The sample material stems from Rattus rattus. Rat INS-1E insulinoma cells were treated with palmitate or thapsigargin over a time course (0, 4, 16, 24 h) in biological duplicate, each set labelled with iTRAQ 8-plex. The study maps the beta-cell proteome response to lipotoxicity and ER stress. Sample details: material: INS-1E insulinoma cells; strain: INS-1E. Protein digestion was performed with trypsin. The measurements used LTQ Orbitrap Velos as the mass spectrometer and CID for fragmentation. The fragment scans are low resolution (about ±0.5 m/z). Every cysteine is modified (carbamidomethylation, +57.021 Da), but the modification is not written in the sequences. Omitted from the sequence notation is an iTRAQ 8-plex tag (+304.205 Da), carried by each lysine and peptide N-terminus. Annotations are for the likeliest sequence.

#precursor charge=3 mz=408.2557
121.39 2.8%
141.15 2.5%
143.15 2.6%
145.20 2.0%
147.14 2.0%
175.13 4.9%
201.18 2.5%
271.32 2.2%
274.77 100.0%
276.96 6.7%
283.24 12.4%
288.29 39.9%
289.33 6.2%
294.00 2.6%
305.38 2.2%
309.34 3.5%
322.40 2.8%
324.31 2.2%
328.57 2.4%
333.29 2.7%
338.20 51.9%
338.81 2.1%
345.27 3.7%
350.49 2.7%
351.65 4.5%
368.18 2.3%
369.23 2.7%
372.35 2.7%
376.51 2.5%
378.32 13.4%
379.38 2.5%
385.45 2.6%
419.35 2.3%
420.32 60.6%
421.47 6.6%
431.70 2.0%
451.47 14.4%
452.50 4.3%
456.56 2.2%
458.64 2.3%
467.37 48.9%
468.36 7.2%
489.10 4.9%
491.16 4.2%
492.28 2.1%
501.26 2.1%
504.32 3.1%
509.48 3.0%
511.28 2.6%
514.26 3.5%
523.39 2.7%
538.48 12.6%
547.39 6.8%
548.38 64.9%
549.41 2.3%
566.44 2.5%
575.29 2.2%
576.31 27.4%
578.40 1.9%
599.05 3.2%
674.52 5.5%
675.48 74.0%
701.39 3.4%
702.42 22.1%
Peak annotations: 175.13: y1 +R | 288.29: y2 +L | 274.77: y4++ +IF | 420.32: b1 +D | 576.31: b2 +R | 675.48: b3 +V | 338.20: b3++ | 548.38: y4 or a2 | 421.47: b1 13C
Plausible peptides:
  DRVIFLR, 0.75
Measured neutral mass: 1221.745 Da